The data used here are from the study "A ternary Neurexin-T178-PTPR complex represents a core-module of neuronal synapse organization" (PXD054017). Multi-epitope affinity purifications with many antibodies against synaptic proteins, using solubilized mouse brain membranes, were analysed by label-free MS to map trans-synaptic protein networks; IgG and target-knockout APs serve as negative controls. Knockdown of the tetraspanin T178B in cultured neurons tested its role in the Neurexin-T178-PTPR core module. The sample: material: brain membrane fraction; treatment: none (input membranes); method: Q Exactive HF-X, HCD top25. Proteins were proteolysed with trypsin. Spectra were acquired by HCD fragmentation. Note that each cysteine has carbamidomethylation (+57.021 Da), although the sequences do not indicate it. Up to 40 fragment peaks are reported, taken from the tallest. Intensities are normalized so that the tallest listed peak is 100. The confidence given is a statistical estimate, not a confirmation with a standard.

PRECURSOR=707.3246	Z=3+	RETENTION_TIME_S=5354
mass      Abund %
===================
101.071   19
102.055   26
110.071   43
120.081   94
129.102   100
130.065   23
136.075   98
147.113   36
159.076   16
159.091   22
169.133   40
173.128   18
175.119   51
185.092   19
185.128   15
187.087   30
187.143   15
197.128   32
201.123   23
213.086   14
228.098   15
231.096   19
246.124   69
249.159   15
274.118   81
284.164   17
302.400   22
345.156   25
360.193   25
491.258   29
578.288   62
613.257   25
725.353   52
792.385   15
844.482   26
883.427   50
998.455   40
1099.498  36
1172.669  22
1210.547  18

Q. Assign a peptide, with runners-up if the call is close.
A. SWASPVYTETDGTFSSTQR (confidence 99%)

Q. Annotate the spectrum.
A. 101.07 Imm-Q | 102.06 Imm-E | 120.08 Imm-F | 136.08 Imm-Y | 159.08 internal AS | 159.09 Imm-W | 169.13 internal PV-CO | 175.12 y1 | 185.09 internal SP | 197.13 internal PV | 213.09 internal TE-H2O | 231.10 internal TE | 274.12 b2 | 284.16 internal SPV | 345.16 b3 | 360.19 internal PVY | 491.26 y4 | 578.29 y5 | 725.35 y6 | 883.43 y8 | 998.46 y9 | 1099.50 y10 | 1210.55 y11-H2O

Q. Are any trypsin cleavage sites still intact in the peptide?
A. Missed cleavages: none.

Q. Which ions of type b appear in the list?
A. b2 and b3.

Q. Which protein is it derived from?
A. LIM domain only 7 (Lmo7, A0AAQ4VMW3, Mus musculus), residues 290 to 308.

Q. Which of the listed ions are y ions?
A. y1, y4, y5, y6, y8, y9 and y10.